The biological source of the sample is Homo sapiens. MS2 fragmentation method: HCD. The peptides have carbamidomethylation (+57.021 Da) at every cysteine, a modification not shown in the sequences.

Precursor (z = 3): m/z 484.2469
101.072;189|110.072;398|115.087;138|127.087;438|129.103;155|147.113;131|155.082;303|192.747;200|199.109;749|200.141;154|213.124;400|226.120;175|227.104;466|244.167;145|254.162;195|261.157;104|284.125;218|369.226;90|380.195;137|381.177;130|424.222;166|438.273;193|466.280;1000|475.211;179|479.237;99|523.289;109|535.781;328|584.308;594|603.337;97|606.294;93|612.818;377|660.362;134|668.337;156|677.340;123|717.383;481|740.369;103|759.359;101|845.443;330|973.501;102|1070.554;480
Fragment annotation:
- y2 +PP, 213.124
- y3 +R, 369.226
- y4 +P, 466.280
- y5 +H, 603.337
- y6 +G, 660.362
- y7 +G, 717.383
- y8 +Q, 845.443
- y9 +Q, 973.501
- y10 +P, 1070.554
- y10(2+), 535.781
- y11(2+) +P, 584.308
- y12(2+) +G, 612.818
- y13(2+) +Q[Deamidated], 677.340
- b2 +PQ[Deamidated], 227.104
- b3 +G, 284.125
- b4 +P, 381.177
- b6 +PQ, 606.294
- b13(2+), 668.337
- a2, 199.109
- int. GP-CO, 127.087
- int. GP, 155.082
- int. PQ, 226.120
- int. PR, 254.162
- int. GPPQ, 380.195
- immonium Q, 101.072
- immonium H, 110.072
Top candidate: PQ[Deamidated]GPPQQGGHPRPP
Posterior probability: 99%
Chemical formula: C63H95N21O19
Monoisotopic mass: 1449.7113 Da
Precursor mass error: +5.2 ppm
Intensity explained: 81%
Source protein: Salivary acidic proline-rich phosphoprotein 1/2 (PRH1, P02810)
Position in protein: 108-121
Observed mass: 1449.719 Da